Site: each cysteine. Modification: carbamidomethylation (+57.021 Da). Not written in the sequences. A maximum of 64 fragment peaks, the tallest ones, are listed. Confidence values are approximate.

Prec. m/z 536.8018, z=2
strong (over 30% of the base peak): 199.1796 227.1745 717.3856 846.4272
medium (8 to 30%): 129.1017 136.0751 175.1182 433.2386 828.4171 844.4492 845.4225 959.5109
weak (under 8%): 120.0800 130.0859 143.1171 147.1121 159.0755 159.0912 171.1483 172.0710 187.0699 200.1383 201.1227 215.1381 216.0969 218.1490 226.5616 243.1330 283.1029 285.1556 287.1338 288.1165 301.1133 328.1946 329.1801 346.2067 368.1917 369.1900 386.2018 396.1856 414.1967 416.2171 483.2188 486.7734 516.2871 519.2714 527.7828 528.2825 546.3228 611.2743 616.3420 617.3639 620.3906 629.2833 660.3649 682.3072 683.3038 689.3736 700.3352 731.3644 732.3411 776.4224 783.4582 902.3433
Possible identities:
#1 LLEGNISQAK (prob. 99%)
PTMs: none; Elemental formula: C46H81N13O16; Matched intensity: 78%; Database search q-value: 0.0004; Protein: Uncharacterized protein (Ferpe_0597, H9UB34); Stretches of unproven order: none
Marked peaks: y1-H2O (129.1017); y1-NH3 (130.0859); y1 (147.1121); internal EG-CO (159.0755); internal GN (172.0710); internal EG (187.0699); a2 (199.1796); y2-H2O (200.1383); y2-NH3 (201.1227); internal LE-CO (215.1381); internal SQ (216.0969); y2 (218.1490); b2 (227.1745); internal LE (243.1330); internal EGN-H2O (283.1029); internal GNI (285.1556); internal SQA (287.1338); internal EGN (301.1133); y3-H2O (328.1946); y3-NH3 (329.1801); y3 (346.2067); internal LEGN (414.1967); y4 (433.2386); precursor-NH3++ (528.2825); y5 (546.3228); y6 (660.3649); y7 (717.3856); y8-H2O (828.4171); y8 (846.4272); y9 (959.5109)

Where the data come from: Species: Fervidobacterium pennivorans DSM 9078. Experimental condition: strain: DSM 9078; genome: CP003260. The protease here was trypsin. Recorded on Orbitrap Exploris 480.